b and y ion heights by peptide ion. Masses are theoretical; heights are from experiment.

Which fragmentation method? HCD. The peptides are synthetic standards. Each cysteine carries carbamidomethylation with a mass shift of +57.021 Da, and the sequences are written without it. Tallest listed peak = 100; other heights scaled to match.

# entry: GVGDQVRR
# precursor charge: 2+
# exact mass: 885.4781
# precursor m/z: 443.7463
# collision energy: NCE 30
mz|rel_int %|Ion
279.6772|100|y4 2+
175.1190|70|y1
730.3954|52|y6
157.0972|22|b2
712.3737|20|b7
//

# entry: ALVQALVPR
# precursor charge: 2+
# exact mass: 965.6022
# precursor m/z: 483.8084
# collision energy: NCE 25
mz|rel_int %|Ion
683.4199|100|y6
555.3613|93|y5
185.1284|63|b2
782.4883|50|y7
484.3242|49|y4
391.7478|45|y7 2+
272.1717|42|y2
371.2401|29|y3
284.1969|24|b3
342.2136|15|y6 2+
483.2926|13|b5
412.2554|11|b4
596.3766|9|b6
695.4450|5|b7
175.1190|2|y1
448.2898|1|y8 2+
//

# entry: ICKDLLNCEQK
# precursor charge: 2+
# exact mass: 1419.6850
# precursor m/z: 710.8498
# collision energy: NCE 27
mz|rel_int %|Ion
654.3077|100|y10 2+
1019.4826|52|y8
574.2924|52|y9 2+
274.1220|49|b2
1147.5776|48|y9
678.2875|35|y5
791.3716|29|y6
904.4557|23|y7
517.2439|21|b4
630.3279|18|b5
743.4120|14|b6
564.2446|14|y4
275.1714|11|y2
147.1128|8|y1
1146.5282|6|b9
402.2169|5|b3
1274.5868|4|b10
857.4550|4|b7
404.2140|3|y3
1307.6083|3|y10
1017.4856|2|b8
637.7970|2|b10 2+
573.7678|2|b9 2+
509.2464|1|b8 2+
510.2449|1|y8 2+
//

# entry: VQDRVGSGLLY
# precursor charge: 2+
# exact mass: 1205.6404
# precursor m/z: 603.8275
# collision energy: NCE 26
mz|rel_int %|Ion
912.4897|100|b9
1025.5739|33|b10
456.7485|31|b9 2+
295.1652|29|y2
182.0812|26|y1
513.2905|16|b10 2+
799.4057|15|b8
979.5208|11|y9
228.1343|6|b2
400.2065|6|b8 2+
598.3307|3|b5
655.3522|3|b6
742.3842|3|b7
554.2933|2|y10 2+
1107.5793|2|y10
864.4938|1|y8
609.3243|1|y6
343.1612|1|b3
708.3926|1|y7
//

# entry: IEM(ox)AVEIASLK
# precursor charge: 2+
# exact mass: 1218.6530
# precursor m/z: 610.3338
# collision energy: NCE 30
mz|rel_int %|Ion
977.5336|100|y9
830.4982|93|y8
660.3926|76|y6
759.4611|63|y7
243.1339|61|b2
147.1128|58|y1
489.2704|40|y9 2+
531.3501|37|y5
418.2660|36|y4
390.1693|30|b3
553.7917|29|y10 2+
347.2289|21|y3
1106.5762|16|y10
461.2065|15|b4
260.1969|12|y2
//

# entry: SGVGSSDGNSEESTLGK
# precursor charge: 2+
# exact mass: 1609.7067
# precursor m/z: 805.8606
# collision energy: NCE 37
mz|rel_int %|Ion
204.1343|100|y2
505.2980|59|y5
850.4153|49|y8
317.2183|47|y3
634.3406|44|y6
1021.4796|43|y10
244.1292|41|b3
145.0608|40|b2
418.2660|40|y4
763.3832|27|y7
1136.5066|27|y11
1367.5922|25|y14
1223.5386|25|y12
147.1128|21|y1
301.1506|19|b4
964.4582|15|y9
1310.5707|10|y13
388.1827|8|b5
590.2416|6|b7
//

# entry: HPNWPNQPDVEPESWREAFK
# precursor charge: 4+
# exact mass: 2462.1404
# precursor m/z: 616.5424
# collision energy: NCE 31
mz|rel_int %|Ion
795.3834|100|y13 2+
535.2412|67|b4
575.2880|65|y9 2+
1149.5687|50|y9
530.5913|30|y13 3+
235.1190|24|b2
373.6721|23|b6 2+
746.8570|23|y12 2+
689.3435|22|y11 2+
746.3369|21|b6
639.8093|13|y10 2+
437.7014|13|b7 2+
147.1128|12|y1
874.3954|10|b7
316.6506|8|b5 2+
349.1619|8|b3
294.1812|7|y2
923.4734|7|y7
1278.6113|5|y10
836.4413|4|y6
268.1242|4|b4 2+
365.2183|4|y3
462.2403|4|y7 2+
1052.5160|3|y8
632.2939|3|b5
650.3621|3|y5
1377.6797|2|y11
494.2609|1|y4
183.1128|1|y3 2+
383.8611|1|y9 3+
//

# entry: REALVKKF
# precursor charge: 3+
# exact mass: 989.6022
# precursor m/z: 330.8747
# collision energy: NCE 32
mz|rel_int %|Ion
357.1881|100|b3
470.2722|49|b4
286.1510|46|b2
294.1812|45|y2
422.2762|32|y3
569.3406|13|b5
697.4355|12|b6
521.3446|10|y4
166.0863|9|y1
261.1759|3|y4 2+
//

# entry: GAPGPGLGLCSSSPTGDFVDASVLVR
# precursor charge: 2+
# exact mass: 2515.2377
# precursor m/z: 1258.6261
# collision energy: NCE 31
mz|rel_int %|Ion
1194.5968|100|y24 2+
1117.5597|42|y22 2+
1375.7216|38|y13
644.4090|30|y6
1462.7537|18|y14
1005.5728|15|y9
550.2984|15|b7
1966.9539|14|y19
1796.8484|13|y17
759.4359|12|y7
1636.8177|12|y16
175.1190|12|y1
1549.7856|10|y15
387.2714|10|y3
1177.6212|9|y11
573.3719|8|y5
720.4039|8|b9
880.4346|6|b10
283.1401|5|b4
1146.0704|5|y23 2+
437.2143|4|b6
486.3398|4|y4
1120.5997|4|y10
858.5043|4|y8
1141.5306|4|b13
1909.9324|4|y18
274.1874|4|y2
607.3198|3|b8
967.4666|3|b11
1278.6688|2|y12
226.1186|2|b3
380.1928|2|b5
//

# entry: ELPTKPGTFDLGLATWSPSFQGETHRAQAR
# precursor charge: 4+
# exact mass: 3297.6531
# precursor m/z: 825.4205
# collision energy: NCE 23
mz|rel_int %|Ion
786.3873|100|y14 2+
742.8713|97|y13 2+
879.4269|90|y15 2+
825.7437|90|y22 3+
929.9508|81|y16 2+
965.4694|62|y17 2+
1019.5161|31|y28 3+
1050.5221|19|y19 2+
243.1339|17|b2
720.8903|13|b14 2+
620.3030|12|y16 3+
628.8297|12|b12 2+
771.4141|11|b15 2+
685.3718|10|b13 2+
1022.0114|9|y18 2+
495.5833|9|y13 3+
643.9820|7|y17 3+
1256.6521|7|b12
907.9698|6|b17 2+
600.3190|5|b11 2+
1199.6306|5|b11
1086.5466|5|b10
586.6204|4|y15 3+
910.7843|4|y25 3+
953.4826|4|y26 3+
694.3449|4|y12 2+
524.5939|4|y14 3+
738.3785|3|y20 3+
1369.7362|2|b13
864.4538|2|b16 2+
700.6838|2|y19 3+
1440.7733|2|b14
543.7769|2|b10 2+
569.3293|2|b5
577.2947|2|y10 2+
175.1190|1|y1
//

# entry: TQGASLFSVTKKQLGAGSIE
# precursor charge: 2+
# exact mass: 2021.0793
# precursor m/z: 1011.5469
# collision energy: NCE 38
mz|rel_int %|Ion
287.1350|100|b3
230.1135|96|b2
358.1721|19|b4
261.1445|16|y2
902.4942|14|y9
1317.7373|14|y13
1131.6368|10|y11
445.2041|10|b5
148.0604|9|y1
1030.5891|9|y10
1464.8057|8|y14
646.3406|6|y7
1230.7052|6|y12
774.3992|5|y8
558.2882|4|b6
405.1980|3|y4
533.2566|3|y6
//